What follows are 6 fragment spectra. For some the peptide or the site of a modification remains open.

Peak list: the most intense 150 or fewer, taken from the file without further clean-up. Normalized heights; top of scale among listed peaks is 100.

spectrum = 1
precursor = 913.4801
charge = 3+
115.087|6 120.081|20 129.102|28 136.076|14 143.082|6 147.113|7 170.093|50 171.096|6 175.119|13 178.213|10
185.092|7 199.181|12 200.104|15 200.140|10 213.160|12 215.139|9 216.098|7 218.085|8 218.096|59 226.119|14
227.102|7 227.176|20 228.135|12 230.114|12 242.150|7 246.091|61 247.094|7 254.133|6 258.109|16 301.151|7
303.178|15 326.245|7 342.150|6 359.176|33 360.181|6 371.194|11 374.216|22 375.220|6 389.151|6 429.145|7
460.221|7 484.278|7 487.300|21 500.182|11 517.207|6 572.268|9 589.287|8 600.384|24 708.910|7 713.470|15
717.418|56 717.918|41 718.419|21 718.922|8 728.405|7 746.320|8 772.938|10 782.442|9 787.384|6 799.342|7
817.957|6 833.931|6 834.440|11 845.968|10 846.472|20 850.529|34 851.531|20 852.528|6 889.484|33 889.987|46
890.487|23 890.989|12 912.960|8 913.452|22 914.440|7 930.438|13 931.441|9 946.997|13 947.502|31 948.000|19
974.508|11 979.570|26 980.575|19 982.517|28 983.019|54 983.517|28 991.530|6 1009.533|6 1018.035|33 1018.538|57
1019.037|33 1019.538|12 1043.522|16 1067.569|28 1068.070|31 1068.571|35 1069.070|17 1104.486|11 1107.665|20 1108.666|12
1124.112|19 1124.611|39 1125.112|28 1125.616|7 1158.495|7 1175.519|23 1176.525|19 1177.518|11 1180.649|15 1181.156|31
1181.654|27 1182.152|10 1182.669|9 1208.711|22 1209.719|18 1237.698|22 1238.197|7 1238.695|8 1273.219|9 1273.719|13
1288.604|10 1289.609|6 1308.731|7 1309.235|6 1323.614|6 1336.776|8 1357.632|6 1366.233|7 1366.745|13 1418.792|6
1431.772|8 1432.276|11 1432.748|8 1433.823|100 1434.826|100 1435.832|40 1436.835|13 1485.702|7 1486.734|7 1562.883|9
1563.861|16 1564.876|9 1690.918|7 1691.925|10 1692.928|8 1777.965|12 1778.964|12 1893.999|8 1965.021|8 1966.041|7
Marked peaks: 175.119 is y_1; 185.092 is b_2; 242.150 is VAA internal; 258.109 is AAD internal; 303.178 is y_2; 326.245 is LLV internal; 374.216 is y_3; 375.220 is y_3 M+1; 487.300 is y_4; 600.384 is y_5; 708.910 is y_12-17^2; 713.470 is y_6; 717.418 is y_12^2; 717.918 is y_12^2 M+1; 718.419 is y_12^2 M+2; 718.922 is y_12^2 M+3; 772.938 is y_13-18^2; 845.968 is y_15^2; 846.472 is y_15^2 M+1; 850.529 is y_7; 851.531 is y_7 M+1; 852.528 is y_7 M+2; 979.570 is y_8; 980.575 is y_8 M+1; 1107.665 is y_9; 1108.666 is y_9 M+1; 1208.711 is y_10; 1209.719 is y_10 M+1; 1336.776 is y_11; 1433.823 is y_12; 1434.826 is y_12 M+1; 1435.832 is y_12 M+2; 1436.835 is y_12 M+3; 1562.883 is y_13; 1563.861 is y_13 M+1; 1564.876 is y_13 M+2; 1690.918 is y_15; 1691.925 is y_15 M+1; 1692.928 is y_15 M+2
Best candidate: [+42.0106]-AAILLVAADS[+79.9663]GAEPQTKEHLLLAQR via the M+1 peak 99%

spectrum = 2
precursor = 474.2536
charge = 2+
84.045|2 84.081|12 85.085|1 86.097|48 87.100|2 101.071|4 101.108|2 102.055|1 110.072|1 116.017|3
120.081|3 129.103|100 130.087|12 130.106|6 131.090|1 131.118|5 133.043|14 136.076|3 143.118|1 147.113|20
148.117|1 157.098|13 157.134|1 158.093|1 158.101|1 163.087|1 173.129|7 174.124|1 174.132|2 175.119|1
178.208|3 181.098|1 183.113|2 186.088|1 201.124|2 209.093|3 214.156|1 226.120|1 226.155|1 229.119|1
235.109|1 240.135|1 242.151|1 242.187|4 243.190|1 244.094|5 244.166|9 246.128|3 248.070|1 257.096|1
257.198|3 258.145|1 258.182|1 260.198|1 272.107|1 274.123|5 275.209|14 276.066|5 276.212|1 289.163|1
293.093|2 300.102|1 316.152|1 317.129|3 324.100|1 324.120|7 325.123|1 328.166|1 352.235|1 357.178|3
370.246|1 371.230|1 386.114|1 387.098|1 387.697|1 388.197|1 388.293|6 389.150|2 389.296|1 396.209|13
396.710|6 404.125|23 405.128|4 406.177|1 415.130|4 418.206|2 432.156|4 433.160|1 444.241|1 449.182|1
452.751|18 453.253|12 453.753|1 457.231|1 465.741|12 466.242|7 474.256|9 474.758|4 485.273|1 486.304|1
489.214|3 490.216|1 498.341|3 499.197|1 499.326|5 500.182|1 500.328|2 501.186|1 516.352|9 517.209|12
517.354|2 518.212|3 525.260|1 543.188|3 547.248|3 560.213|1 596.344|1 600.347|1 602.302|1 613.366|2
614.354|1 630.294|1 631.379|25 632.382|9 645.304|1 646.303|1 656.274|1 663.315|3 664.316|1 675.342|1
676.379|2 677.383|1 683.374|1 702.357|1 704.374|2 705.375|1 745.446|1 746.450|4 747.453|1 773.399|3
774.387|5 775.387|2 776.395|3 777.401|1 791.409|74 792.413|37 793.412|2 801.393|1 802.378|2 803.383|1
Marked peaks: 84.081 is immonium K-17; 85.085 is immonium K-17 M+1; 86.097 is immonium L/I; 87.100 is immonium L/I M+1; 101.108 is a_1; 129.103 is y_1-18; 130.087 is y_1-17; 130.106 is y_1-18 M+1; 131.090 is y_1-17 M+1; 136.076 is immonium Y; 147.113 is y_1; 148.117 is y_1 M+1; 257.198 is y_2-18; 258.182 is y_2-17; 275.209 is y_2; 276.212 is y_2 M+1; 388.293 is y_3; 389.296 is y_3 M+1; 465.741 is precursor-17^2; 466.242 is precursor-17^2 M+1; 474.256 is precursor^2; 474.758 is precursor^2 M+1; 543.188 is b_4-17; 560.213 is b_4; 656.274 is b_5-17; 773.399 is a_6; 801.393 is b_6; 802.378 is y_6-17; 803.383 is y_6-17 M+1
Best candidate: KY[+79.9663]STLKK 99%

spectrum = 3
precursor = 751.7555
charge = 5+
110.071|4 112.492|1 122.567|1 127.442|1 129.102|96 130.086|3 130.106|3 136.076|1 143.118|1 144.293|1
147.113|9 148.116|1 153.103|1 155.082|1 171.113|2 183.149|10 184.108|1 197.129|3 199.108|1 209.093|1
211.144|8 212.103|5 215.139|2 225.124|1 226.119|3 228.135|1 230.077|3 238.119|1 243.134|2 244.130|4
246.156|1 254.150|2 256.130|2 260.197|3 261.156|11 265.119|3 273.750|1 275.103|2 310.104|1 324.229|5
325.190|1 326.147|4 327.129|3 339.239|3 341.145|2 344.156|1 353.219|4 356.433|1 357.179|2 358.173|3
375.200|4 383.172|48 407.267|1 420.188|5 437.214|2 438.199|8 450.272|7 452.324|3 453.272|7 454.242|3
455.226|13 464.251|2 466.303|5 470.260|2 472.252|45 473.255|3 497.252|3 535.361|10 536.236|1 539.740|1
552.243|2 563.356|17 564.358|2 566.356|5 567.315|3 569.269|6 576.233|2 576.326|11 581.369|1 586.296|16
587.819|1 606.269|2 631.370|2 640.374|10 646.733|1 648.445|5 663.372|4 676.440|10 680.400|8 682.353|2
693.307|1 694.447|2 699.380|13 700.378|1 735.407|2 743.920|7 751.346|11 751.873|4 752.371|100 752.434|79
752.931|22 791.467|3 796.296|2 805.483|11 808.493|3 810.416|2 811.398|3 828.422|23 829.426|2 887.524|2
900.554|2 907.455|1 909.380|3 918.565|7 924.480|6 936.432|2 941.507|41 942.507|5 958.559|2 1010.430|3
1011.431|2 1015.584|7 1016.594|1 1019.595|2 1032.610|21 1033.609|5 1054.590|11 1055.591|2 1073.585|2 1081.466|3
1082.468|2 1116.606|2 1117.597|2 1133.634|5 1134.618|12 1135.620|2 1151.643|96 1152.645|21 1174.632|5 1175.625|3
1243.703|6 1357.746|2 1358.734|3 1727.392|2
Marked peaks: -
Best candidate: unknown

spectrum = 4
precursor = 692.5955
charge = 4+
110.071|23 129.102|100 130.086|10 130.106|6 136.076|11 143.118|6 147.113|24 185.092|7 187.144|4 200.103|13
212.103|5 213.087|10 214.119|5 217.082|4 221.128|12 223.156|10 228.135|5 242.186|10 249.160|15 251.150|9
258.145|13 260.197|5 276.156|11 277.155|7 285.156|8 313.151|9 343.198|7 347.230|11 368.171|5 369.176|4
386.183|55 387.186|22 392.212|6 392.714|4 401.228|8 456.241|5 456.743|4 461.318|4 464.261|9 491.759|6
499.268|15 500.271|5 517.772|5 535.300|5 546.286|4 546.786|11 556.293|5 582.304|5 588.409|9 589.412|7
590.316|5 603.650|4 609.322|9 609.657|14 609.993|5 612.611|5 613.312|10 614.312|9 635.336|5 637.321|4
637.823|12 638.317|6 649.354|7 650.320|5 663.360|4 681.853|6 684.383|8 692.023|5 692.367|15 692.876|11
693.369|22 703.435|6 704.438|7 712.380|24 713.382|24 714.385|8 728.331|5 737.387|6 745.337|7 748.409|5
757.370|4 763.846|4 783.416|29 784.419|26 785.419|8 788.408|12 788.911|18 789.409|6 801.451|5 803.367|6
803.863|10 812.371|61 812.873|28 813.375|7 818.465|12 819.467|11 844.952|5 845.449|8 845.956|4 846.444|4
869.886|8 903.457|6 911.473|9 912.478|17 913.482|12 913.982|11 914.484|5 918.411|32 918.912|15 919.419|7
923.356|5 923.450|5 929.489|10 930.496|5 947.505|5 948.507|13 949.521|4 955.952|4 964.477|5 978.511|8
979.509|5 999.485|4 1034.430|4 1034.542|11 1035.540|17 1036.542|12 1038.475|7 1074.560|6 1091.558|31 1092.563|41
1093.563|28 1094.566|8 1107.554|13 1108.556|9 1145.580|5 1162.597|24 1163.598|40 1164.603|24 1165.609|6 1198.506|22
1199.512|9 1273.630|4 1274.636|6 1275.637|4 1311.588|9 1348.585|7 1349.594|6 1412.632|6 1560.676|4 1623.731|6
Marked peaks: -
Best candidate: unassigned

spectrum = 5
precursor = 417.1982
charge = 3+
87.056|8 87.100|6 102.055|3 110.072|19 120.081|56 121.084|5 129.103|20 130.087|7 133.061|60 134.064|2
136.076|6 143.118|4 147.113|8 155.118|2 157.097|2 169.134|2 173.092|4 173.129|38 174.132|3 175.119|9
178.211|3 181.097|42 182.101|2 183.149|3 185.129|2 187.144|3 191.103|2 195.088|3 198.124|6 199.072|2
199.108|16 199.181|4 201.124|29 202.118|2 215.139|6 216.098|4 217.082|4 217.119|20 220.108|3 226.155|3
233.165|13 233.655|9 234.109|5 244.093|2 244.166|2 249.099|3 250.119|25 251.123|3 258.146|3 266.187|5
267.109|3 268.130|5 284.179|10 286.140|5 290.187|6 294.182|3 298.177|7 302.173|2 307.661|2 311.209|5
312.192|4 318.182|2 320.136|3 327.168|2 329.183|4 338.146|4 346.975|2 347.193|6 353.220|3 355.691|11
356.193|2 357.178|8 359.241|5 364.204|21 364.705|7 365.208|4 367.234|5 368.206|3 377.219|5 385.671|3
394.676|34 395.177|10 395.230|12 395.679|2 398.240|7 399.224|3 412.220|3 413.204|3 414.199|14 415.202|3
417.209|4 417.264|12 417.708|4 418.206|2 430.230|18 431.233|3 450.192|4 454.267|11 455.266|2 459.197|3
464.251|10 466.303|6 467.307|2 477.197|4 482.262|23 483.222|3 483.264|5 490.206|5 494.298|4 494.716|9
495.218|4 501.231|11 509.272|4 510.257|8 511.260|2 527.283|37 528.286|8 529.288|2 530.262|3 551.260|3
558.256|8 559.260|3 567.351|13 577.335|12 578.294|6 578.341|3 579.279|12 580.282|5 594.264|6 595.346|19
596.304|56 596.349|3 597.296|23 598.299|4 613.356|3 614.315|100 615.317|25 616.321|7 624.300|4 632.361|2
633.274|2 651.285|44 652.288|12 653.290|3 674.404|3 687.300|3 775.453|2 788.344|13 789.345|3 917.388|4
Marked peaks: 120.081 is immonium F; 121.084 is immonium F M+1; 129.103 is y_1-18; 130.087 is y_1-17; 147.113 is y_1; 298.177 is y_5^2; 355.691 is y_6^2; 356.193 is y_6^2 M+1; 377.219 is y_3-18; 395.230 is y_3; 464.251 is y_4-18; 482.262 is y_4; 483.264 is y_4 M+1; 577.335 is y_5-18; 578.341 is y_5-18 M+1; 595.346 is y_5; 596.349 is y_5 M+1
Best candidate: STGT[+79.9663]IDISFTK 40%; ST[+79.9663]GTIDISFTK 30%; S[+79.9663]TGTIDISFTK 25%

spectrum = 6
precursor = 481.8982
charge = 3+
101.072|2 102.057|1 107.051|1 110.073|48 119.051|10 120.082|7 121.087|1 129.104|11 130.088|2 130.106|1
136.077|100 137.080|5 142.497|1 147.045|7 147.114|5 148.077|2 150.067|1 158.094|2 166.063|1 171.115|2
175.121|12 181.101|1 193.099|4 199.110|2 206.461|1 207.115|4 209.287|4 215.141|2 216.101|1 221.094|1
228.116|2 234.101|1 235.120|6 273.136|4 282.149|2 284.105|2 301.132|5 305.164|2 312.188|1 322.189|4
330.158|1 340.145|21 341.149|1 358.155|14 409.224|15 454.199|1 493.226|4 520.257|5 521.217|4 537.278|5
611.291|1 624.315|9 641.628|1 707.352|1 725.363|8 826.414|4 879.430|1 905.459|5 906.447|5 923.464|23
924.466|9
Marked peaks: -
Best candidate: none found

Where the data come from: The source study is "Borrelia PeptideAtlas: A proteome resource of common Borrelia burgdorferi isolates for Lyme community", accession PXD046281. Source species: Borreliella burgdorferi. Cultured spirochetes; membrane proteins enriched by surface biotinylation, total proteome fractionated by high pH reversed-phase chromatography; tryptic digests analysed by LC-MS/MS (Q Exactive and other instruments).